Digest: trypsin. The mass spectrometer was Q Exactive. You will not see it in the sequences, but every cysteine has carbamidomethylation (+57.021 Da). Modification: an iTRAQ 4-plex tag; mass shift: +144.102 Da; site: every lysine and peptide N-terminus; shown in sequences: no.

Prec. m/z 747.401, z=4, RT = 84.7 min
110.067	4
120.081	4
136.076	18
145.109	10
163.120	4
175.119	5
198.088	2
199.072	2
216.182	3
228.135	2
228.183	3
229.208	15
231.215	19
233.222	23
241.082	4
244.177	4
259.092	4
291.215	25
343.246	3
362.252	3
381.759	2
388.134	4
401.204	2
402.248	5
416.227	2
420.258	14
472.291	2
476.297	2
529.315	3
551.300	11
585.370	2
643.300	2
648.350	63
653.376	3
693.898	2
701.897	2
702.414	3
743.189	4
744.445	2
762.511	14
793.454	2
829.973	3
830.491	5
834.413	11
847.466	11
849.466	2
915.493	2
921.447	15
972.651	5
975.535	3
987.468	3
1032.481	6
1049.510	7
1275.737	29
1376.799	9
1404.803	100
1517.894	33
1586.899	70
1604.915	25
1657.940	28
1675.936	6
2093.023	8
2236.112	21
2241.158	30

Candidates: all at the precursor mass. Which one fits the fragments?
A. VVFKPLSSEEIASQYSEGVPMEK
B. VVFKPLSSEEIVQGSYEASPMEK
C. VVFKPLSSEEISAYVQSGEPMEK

C
Ion matches (b and y): 13 for A, 12 for B and 17 for C.

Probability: 0.99
Matched peaks: [(291.215, "y1"), (420.258, "y2"), (551.300, "y3"), (648.350, "y4"), (834.413, "y6"), (921.447, "y7"), (1049.510, "y8"), (244.177, "b1"), (343.246, "b2"), (762.511, "b4"), (381.759, "b4++"), (972.651, "b6"), (1275.737, "b9"), (1404.803, "b10"), (1517.894, "b11"), (1604.915, "b12"), (1675.936, "b13"), (402.248, "y2-H2O"), (1032.481, "y8-NH3"), (693.898, "b10-H2O++"), (1586.899, "b12-H2O"), (1657.940, "b13-H2O"), (829.973, "b13-NH3++"), (216.182, "a1"), (1376.799, "a10"), (228.135, "internal VQ"), (241.082, "internal EE-H2O"), (259.092, "internal EE"), (401.204, "internal EISA"), (120.081, "F immonium"), (136.076, "Y immonium"), (145.109, "whole tag")]